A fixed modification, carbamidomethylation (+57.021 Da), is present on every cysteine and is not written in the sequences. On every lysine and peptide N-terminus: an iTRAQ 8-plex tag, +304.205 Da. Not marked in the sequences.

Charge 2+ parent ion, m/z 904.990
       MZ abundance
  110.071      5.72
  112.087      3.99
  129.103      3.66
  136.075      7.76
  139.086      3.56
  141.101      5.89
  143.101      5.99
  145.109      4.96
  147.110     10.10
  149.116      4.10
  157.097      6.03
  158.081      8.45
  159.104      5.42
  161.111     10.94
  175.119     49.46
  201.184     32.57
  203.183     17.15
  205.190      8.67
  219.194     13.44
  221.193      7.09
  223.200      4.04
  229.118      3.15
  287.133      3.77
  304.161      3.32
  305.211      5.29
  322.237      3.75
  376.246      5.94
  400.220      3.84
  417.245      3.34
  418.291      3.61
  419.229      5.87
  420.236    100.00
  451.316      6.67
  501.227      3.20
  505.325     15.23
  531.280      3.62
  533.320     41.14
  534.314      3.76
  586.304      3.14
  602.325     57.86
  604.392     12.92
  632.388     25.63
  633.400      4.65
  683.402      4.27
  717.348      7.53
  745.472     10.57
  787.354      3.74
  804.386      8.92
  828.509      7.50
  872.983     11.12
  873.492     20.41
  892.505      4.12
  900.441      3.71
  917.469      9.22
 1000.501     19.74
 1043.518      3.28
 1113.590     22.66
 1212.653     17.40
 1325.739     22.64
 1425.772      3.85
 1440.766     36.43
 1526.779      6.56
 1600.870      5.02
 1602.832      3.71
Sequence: DLVLM[+15.9949]ISDANLER
Reliability: secure, 99%
Modifications: oxidation on M5; Elemental formula: C70[13C]7H133N20[15N]O26S; Monoisotopic mass: 1807.9657 Da; Explained intensity: 65%; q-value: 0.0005; From protein: VWFA domain-containing protein (PHATRDRAFT_50058, B7GCS5); Position in protein: 1234-1246; Species: Phaeodactylum tricornutum; Observed mass: 1807.965 Da
Labelled peaks: 112.087 (immonium R-NH3), 175.119 (y1), 287.133 (y2-NH3), 304.161 (y2), 305.211 (intact tag), 400.220 (y3-NH3), 417.245 (y3), 420.236 (b1), 505.325 (a2), 531.280 (y4), 533.320 (b2), 602.325 (y5), 604.392 (a3), 632.388 (b3), 717.348 (y6), 745.472 (b4), 787.354 (y7-NH3), 804.386 (y7), 828.509 (b5-CH4SO), 872.983 (p-CH4SO^2), 873.492 (p-CH4SO^2 isotope), 892.505 (b5), 900.441 (y8-NH3), 917.469 (y8), 1000.501 (y9-CH4SO), 1113.590 (y10-CH4SO), 1212.653 (y11-CH4SO), 1325.739 (y12-CH4SO)

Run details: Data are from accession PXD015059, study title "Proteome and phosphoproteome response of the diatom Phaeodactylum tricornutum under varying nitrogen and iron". The biological source of the sample is Phaeodactylum tricornutum. Experimental condition: material: cells. Proteolytic enzyme: trypsin. The data come from LTQ Orbitrap Velos.